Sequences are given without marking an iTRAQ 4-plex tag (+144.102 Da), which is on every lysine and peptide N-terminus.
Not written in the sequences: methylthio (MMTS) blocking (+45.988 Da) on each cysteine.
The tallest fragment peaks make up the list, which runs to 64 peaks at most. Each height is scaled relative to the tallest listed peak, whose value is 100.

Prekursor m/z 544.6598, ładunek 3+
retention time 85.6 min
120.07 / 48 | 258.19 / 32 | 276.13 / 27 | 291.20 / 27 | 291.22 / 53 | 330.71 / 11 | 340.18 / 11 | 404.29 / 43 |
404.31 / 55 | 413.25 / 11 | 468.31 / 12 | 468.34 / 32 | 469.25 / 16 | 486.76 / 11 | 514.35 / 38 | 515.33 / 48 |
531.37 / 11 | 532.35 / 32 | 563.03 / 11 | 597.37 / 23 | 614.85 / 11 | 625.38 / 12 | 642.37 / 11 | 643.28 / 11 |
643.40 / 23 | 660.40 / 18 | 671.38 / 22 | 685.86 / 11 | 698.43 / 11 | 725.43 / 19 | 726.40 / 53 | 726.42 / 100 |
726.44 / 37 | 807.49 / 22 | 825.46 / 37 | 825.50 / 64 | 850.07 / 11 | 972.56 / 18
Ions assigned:
| m/z | ion |
|---|---|
| 726.42 | b5 |
| 825.50 | b6 |
| 404.31 | y2 |
| 291.22 | y1 |
| 515.33 | y3-NH3 |
| 514.35 | y3-H2O |
| 258.19 | b1 |
| 532.35 | y3 |
| 468.34 | b3 |
| 643.40 | y4-NH3 |
| 597.37 | b4 |
| 807.49 | y5 |
| 972.56 | b7 |
| 330.71 | y4++ |
Best candidate: IPIEEVFQQLK (confidence 0.99)
Monoisotopic mass: 1630.9538 Da
Explained intensity: 53%
Cleavages seen: 9 of 10
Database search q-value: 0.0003
Observed mass: 1630.958 Da
Order not fixed by the main ion series: P2-I3

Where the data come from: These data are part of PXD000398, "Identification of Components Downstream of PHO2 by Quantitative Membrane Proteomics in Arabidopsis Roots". In terms of species, the sample is from Arabidopsis thaliana. The sample: material: root; fraction: SCX fraction 48. Proteins were digested with trypsin. Acquisition was done on TripleTOF 5600.